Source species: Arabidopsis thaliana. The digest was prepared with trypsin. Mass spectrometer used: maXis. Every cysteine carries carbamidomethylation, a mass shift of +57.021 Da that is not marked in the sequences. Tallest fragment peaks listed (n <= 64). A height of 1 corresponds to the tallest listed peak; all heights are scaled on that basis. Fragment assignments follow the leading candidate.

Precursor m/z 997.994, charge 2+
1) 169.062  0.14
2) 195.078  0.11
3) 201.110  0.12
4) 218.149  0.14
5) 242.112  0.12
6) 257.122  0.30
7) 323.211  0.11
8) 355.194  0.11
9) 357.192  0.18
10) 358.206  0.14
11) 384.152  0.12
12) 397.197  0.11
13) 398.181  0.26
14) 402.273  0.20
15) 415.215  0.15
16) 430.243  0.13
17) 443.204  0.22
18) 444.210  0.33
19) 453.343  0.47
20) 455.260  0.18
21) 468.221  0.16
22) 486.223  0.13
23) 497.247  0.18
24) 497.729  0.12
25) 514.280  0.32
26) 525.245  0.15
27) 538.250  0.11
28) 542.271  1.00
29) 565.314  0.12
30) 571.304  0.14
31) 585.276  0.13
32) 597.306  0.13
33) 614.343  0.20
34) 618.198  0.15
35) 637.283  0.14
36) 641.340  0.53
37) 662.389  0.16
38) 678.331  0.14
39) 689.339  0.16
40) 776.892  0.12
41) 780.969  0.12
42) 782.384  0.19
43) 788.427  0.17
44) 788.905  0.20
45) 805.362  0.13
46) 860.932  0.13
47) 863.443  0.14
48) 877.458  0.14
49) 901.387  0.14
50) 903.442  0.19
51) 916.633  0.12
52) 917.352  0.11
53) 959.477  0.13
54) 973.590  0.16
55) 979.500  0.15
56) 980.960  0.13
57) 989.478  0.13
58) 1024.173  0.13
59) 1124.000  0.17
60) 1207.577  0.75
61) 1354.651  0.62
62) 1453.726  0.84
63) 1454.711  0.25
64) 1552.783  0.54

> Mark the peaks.
218.15 y(2), 402.27 y(4), 877.46 y(9), 1207.58 y(12), 1354.65 y(13), 1453.73 y(14), 1552.78 y(15), 776.89 y(15)++, 257.12 b(3), 443.20 b(4), 542.27 b(5), 641.34 b(6), 903.44 b(8), 860.93 y(16)-H2O++, 169.06 b(2)-NH3, 525.25 b(5)-NH3, 514.28 a(5), 989.48 prec-NH3++, 357.19 AWV internal

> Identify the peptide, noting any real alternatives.
GQAWVVFDNTESASTAIAK
Estimated confidence: near certain, 99%
Next best: none found

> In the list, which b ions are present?
b3, b4, b5, b6 and b8.

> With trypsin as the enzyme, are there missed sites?
Missed sites: 0.